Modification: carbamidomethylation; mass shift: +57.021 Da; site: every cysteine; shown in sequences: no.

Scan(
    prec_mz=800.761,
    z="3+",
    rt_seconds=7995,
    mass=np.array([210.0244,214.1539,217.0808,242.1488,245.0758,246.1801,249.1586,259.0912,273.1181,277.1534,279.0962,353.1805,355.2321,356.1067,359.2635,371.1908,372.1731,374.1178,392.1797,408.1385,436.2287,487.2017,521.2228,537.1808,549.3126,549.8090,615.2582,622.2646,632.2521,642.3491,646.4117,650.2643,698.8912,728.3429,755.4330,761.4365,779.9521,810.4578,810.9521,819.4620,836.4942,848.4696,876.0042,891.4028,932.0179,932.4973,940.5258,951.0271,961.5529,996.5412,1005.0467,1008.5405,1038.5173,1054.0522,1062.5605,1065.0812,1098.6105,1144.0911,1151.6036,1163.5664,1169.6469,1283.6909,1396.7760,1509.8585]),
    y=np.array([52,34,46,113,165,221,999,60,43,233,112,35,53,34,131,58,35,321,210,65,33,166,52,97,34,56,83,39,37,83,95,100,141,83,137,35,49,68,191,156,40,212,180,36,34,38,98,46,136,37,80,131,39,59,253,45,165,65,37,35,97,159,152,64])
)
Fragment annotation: 246.1801 y2+ +VK, 359.2635 y3+ +I, 646.4117 y6+ +TSV, 761.4365 y7+ +D, 848.4696 y8+ +S, 961.5529 y9+ +I, 1098.6105 y10+ +H, 549.8090 y10++, 1169.6469 y11+ +A, 1283.6909 y12+ +N, 642.3491 y12++, 1396.7760 y13+ +L, 698.8912 y13++, 1509.8585 y14+ +I, 755.4330 y14++, 819.4620 y15++ +Q, 876.0042 y16++ +I, 940.5258 y17++ +E, 1005.0467 y18++ +E, 1062.5605 y19++ +D, 1144.0911 y20++ +Y, 277.1534 b2+ +LY, 392.1797 b3+ +D, 521.2228 b4+ +E, 650.2643 b5+ +E, 891.4028 b7+ +IQ, 810.4578 y15-H2O++, 810.9521 y15-NH3++, 932.0179 y17-NH3++, 996.5412 y18-NH3++, 1054.0522 y19-NH3++, 632.2521 b5-H2O+, 249.1586 a2+, 214.1539 int. IQ-CO, 217.0808 int. DT, 242.1488 int. IQ, 245.0758 int. DE, 259.0912 int. EE, 279.0962 int. YD, 353.1805 int. EIQ-H2O, 355.2321 int. IQI, 356.1067 int. DEE-H2O, 371.1908 int. EIQ, 372.1731 int. EEI, 374.1178 int. DEE, 408.1385 int. YDE, 436.2287 int. LNAH, 487.2017 int. DEEI, 537.1808 int. YDEE
Top candidate: LYDEEIQILNAHISDTSVIVK
Estimated confidence: 99%
PTMs: none | Monoisotopic mass: 2399.2584 Da | Explained intensity: 89% | Bond coverage: 17 of 20 | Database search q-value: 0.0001 | Observed mass: 2399.261 Da

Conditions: The study covers Homo sapiens and Mus musculus. Cleaved with trypsin. Which instrument? Q Exactive.